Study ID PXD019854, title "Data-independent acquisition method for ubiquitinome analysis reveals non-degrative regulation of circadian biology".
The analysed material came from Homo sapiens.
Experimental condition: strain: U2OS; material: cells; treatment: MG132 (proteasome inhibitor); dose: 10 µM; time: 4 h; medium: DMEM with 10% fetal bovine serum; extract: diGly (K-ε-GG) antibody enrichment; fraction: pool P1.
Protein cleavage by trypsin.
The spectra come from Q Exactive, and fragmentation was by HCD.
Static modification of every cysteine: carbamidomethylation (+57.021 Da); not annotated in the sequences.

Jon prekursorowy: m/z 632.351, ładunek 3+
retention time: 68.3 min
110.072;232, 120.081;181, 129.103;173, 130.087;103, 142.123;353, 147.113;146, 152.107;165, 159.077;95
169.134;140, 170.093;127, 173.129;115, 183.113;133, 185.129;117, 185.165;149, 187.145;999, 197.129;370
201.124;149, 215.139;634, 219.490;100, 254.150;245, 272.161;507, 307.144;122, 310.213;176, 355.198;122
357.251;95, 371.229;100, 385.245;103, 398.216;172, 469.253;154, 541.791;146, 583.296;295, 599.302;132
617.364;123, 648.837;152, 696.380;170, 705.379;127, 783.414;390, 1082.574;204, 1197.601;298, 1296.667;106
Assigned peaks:
| m/z | ion |
|---|---|
| 187.145 | a2 |
| 215.139 | b2 |
| 272.161 | int(LSA) |
| 783.414 | y8 |
| 197.129 | b2-H2O |
| 1197.601 | y11 |
| 583.296 | y6 |
| 254.150 | int(LSA-H2O) |
| 110.072 | H immonium |
| 1082.574 | y10 |
| 310.213 | b3-H2O |
| 129.103 | y1-H2O |
| 398.216 | y4 |
| 696.380 | y7 |
| 469.253 | y5 |
| 648.837 | y12(2+) |
| 201.124 | int(LS) |
| 147.113 | y1 |
| 541.791 | y10(2+) |
| 183.113 | int(LS-H2O) |
| 599.302 | y11(2+) |
| 705.379 | y13(2+) |
| 185.129 | int(AL) |
| 173.129 | int(LS-CO) |
| 1296.667 | y12 |
| 385.245 | int(LSAL) |
| 130.087 | y1-NH3 |
| 371.229 | int(SALV) |
| 159.077 | int(SA) |
Leading candidate: LTLSALVDGK[+114.0429]SINAGGHK [99%]
Elemental formula: C81H139N25O27
Monoisotopic mass: 1894.0272 Da
Matched intensity: 80%
Bonds covered: 11 of 17